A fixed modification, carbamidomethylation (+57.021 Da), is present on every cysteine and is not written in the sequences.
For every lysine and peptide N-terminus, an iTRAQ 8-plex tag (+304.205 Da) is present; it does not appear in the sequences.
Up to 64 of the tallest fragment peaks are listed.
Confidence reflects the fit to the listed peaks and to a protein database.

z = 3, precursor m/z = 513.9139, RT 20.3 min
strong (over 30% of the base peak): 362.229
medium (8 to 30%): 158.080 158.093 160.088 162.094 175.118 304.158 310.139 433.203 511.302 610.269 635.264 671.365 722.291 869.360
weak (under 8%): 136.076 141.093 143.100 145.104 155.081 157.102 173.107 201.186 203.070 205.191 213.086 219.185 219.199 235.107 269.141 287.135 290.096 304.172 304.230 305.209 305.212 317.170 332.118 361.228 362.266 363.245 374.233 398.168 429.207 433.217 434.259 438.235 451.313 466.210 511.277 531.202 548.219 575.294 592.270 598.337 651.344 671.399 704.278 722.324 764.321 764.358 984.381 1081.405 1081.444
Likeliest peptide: GPPDFSSDEER
Confidence: 0.99
Molecular formula: C58[13C]7H98N17[15N]O25; Theoretical neutral mass: 1538.7156 Da; Matched intensity: 54%; Bond coverage: 9 of 10; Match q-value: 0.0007; Source protein: Thymopoietin (TMPO, A0ABI7Z603); Location: 61-71; Stretches of unproven order: S7-D8
Fragment assignments: 362.23: b1, 722.29: y6, 671.37: b4, 175.12: y1, 635.26: y5, 433.20: y3, 869.36: y7, 310.14: internal PPD, 304.16: y2, 158.09: y1-17, 984.38: y8, 235.11: internal FS, 1081.44: y9, 287.14: y2-17, 213.09: internal PD, 305.21: cleaved tag, 290.10: internal SSD, 704.28: y6-18, 531.20: y4-17

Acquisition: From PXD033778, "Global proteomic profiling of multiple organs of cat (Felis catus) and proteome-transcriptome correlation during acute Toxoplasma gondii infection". Species of origin: Felis catus. Experimental condition: time: 7 days post-infection. Enzymatic digestion was performed using trypsin. Mass spectrometer used: TripleTOF 5600.